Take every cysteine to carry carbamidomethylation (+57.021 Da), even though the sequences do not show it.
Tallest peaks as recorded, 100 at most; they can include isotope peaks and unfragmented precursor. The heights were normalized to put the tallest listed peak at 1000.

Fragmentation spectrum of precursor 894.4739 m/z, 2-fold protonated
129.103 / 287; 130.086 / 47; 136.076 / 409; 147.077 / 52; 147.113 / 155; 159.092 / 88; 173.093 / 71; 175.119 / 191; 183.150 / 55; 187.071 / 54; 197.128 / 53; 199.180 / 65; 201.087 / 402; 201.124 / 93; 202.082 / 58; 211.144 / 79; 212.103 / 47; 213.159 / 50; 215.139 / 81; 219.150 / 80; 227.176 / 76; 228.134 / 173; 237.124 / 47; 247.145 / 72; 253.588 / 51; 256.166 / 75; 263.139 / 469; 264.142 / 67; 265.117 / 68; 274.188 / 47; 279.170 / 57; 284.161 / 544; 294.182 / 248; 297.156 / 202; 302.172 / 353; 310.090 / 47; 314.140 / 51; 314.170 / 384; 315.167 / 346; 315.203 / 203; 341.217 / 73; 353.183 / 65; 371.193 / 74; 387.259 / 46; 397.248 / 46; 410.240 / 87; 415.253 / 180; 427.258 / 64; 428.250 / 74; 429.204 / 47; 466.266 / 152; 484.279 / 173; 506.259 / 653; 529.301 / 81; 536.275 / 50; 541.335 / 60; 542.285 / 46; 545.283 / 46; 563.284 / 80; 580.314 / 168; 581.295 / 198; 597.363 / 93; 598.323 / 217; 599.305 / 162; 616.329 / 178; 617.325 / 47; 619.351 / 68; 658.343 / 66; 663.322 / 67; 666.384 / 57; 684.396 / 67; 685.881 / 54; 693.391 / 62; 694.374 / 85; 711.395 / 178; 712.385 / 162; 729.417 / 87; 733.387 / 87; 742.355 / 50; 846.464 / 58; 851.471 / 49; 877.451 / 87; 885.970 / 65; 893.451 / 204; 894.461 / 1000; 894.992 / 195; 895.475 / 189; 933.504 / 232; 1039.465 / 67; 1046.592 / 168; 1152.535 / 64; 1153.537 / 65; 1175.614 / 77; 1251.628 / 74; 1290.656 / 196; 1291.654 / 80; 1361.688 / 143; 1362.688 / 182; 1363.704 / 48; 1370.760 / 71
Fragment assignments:
m/z 147.113: y1 +K
m/z 294.182: y2 +F
m/z 506.259: y4 +PD
m/z 619.351: y5 +L
m/z 733.387: y6 +N
m/z 846.464: y7 +L
m/z 933.504: y8 +S
m/z 1046.592: y9 +L
m/z 1175.614: y10 +E
m/z 1290.656: y11 +D
m/z 1361.688: y12 +A
m/z 201.087: b2 +AE
m/z 314.170: b3 +L
m/z 427.258: b4 +L
m/z 742.355: b7 +ADE
m/z 129.103: y1-H2O
m/z 130.086: y1-NH3
m/z 173.093: a2
m/z 885.970: p-NH3++
m/z 297.156: internal SLN-H2O
m/z 315.167: internal SLN
m/z 341.217: internal LNL
m/z 428.250: internal LSLN
m/z 1291.654: y11 M+1
m/z 1362.688: y12 M+1
Possible sequences:
1) AELLADELSLNLPDFK (confidence 99%)
Elemental formula: C81H130N18O27 | Error: -1.1 ppm | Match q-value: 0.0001 | Protein's organism: Nematostella vectensis | Neutral mass: 1786.933 Da | Residues whose order the peaks leave open: A1-E2, P13-D14

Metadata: Taxonomy: Nematostella vectensis. Protease: trypsin. The fragmentation method was HCD, and the measurements were made on Q Exactive.